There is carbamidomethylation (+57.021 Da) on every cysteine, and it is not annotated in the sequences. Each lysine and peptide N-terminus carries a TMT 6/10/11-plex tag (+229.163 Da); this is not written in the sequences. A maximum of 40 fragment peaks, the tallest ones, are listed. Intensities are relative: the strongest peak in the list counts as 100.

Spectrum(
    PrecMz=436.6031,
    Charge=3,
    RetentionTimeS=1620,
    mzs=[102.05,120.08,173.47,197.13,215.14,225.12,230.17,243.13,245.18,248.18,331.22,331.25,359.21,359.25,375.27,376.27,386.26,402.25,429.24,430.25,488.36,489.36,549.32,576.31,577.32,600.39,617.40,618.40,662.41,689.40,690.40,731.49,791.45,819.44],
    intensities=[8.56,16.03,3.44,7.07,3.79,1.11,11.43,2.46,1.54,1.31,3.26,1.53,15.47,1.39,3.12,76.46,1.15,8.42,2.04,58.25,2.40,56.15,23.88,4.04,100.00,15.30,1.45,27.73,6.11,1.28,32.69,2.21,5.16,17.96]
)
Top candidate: EAFLELK
Probability: 0.99
Mods: only the fixed ones | Chemical formula: C56[13C]8H104N10[15N]2O16 | Calculated mass: 1306.7902 Da | Explained intensity: 95% | Backbone bonds with an ion: 6 of 6 | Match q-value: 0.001 | Stretches of unproven order: none
Ions assigned:
immonium E	102.05
immonium F	120.08
internal LE-CO	215.14
internal LE-H2O	225.12
tag ion	230.17
internal LE	243.13
y_2++	245.18
a_1	331.22
b_1	359.21
y_1-NH3	359.25
y_1	376.27
a_2	402.25
b_2	430.25
y_2	489.36
a_3	549.32
b_3	577.32
y_3-H2O	600.39
y_3	618.40
a_4	662.41
b_4	690.40
y_4	731.49
a_5	791.45
b_5	819.44

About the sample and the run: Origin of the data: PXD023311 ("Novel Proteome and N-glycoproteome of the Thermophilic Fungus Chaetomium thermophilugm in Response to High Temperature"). Sampled organism(s): Thermochaetoides thermophila. Sample details: strain: CGMCC 3.17990; material: mycelium; medium: CCM medium; time: 3 days growth; temperature: 30, 50 and 55 °C mixed in one TMT set; fraction: 2. enzyme=trypsin. The peptide ions were fragmented by HCD; the mass spectrometer was Q Exactive Plus.